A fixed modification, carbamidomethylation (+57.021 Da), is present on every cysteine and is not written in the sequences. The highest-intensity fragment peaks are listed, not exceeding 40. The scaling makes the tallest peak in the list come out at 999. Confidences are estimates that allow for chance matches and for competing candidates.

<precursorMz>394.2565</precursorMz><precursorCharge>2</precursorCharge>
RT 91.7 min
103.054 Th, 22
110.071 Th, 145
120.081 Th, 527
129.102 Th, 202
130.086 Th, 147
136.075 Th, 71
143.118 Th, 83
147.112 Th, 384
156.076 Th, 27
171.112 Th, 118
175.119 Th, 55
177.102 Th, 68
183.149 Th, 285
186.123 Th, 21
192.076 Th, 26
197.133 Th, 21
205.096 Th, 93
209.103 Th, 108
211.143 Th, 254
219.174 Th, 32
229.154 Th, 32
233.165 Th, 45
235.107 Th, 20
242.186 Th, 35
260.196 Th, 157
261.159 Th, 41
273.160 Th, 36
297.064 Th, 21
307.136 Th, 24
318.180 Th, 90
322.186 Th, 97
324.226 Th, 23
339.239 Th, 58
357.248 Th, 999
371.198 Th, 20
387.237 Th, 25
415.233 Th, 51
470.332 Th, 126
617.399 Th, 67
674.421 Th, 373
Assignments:
147.112 → y1 +K
260.196 → y2 +L
357.248 → y3 +P
470.332 → y4 +L
617.399 → y5 +F
674.421 → y6 +G
171.112 → b2 +IG
318.180 → b3 +F
129.102 → y1-H2O
130.086 → y1-NH3
242.186 → y2-H2O
339.239 → y3-H2O
143.118 → a2
177.102 → internal GF-CO
183.149 → internal LP-CO
205.096 → internal GF
211.143 → internal LP
233.165 → internal FL-CO
261.159 → internal FL
324.226 → internal LPL
415.233 → internal GFLP
120.081 → F immonium
Putative IDs:
  IGFLPLK - 99%
Modified residues: none
Elemental formula: C40H66N8O8
Theoretical neutral mass: 786.5004 Da
Precursor mass error: -2.4 ppm
Matched intensity: 84%
Cleavages seen: 6 of 6
From protein: Alpha-1,6-mannosyltransferase (DASC09_063910, A0AAV5QX60)
Protein positions: 308-314
Precursor neutral mass: 786.498 Da
Residues whose order the peaks leave open: none

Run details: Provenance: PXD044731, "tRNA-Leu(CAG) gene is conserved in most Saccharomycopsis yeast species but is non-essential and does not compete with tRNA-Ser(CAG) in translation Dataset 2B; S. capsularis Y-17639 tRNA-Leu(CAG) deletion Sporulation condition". This sample is of Saccharomycopsis capsularis origin. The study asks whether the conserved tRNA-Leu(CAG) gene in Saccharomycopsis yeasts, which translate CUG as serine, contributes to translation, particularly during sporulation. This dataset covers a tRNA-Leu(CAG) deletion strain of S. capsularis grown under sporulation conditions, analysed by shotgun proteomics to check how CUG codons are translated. Sample conditions: strain: NRRL Y-17639; genotype: tRNA-Leu(CAG) deletion; material: cells; treatment: sporulation condition; medium: YM agar; time: 24 days at 25 °C. enzyme=trypsin. Instrument: Q Exactive; fragmentation: HCD.